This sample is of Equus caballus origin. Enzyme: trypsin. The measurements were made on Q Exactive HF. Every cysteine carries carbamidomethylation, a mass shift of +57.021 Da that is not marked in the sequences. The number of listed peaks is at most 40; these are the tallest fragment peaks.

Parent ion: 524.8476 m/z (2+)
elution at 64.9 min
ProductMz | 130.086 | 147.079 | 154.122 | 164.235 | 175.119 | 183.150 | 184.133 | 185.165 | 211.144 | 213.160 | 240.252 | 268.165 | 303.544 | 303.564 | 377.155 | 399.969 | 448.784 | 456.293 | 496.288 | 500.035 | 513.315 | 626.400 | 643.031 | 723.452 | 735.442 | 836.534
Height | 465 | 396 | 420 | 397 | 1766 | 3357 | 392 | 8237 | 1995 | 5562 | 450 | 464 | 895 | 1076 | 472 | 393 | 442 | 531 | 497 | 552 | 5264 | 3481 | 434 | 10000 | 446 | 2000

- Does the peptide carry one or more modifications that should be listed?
  Modifications to report: none.

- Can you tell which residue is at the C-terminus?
  Arginine, written R.

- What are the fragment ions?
  175.119 [y1 +R] | 456.293 [y4 +PLA] | 513.315 [y5 +G] | 626.400 [y6 +L] | 723.452 [y7 +P] | 836.534 [y8 +L] | 213.160 [b2 +LV] | 496.288 [y5-NH3] | 185.165 [a2] | 183.150 [int. LP-CO] | 211.144 [int. LP] | 268.165 [int. PLG]

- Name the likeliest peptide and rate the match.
  LVLPLGPLAR
ID confidence: confident, 99%
Other possibilities: -

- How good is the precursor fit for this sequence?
  Calc. m/z 524.8475, error +0.2 ppm.

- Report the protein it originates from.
  Nephronectin (NPNT, F6VPV6), residues 516 to 525.

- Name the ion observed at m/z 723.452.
  For m/z 723.452, the assignment is y7: the last 7 residues (PLGPLAR), charge 1+.

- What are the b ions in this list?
  b2.